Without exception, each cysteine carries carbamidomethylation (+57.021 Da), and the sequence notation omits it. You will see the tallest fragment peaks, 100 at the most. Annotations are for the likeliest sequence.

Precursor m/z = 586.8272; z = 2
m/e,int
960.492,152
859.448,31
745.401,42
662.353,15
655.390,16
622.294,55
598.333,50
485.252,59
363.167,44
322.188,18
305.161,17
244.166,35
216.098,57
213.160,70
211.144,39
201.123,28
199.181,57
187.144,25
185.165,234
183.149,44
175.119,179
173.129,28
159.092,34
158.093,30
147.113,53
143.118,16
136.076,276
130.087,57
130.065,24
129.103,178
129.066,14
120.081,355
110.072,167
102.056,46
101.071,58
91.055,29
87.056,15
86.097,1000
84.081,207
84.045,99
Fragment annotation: 175.119 = y1 +R, 322.188 = y2 +F, 485.252 = y3 +Y, 598.333 = y4 +L, 745.401 = y5 +F, 859.448 = y6 +N, 960.492 = y7 +T, 213.160 = b2 +LV, 158.093 = y1-NH3, 305.161 = y2-NH3, 185.165 = a2, 173.129 = int VT-CO, 201.123 = int VT, 216.098 = int TN, 363.167 = int TNF, 86.097 = Imm-L/I, 87.056 = Imm-N, 120.081 = Imm-F, 136.076 = Imm-Y
Possible sequences:
* LVTNFLYFR (99%)
Modifications: none; Elemental formula: C58H85N13O13; Calculated mass: 1171.6390 Da; Error: +0.7 ppm; Bond coverage: 7 of 8; Residues the ladder does not order: L1-V2

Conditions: The material is from Arabidopsis thaliana. Proteins were subjected to digestion with trypsin. Instrument of acquisition: Q Exactive.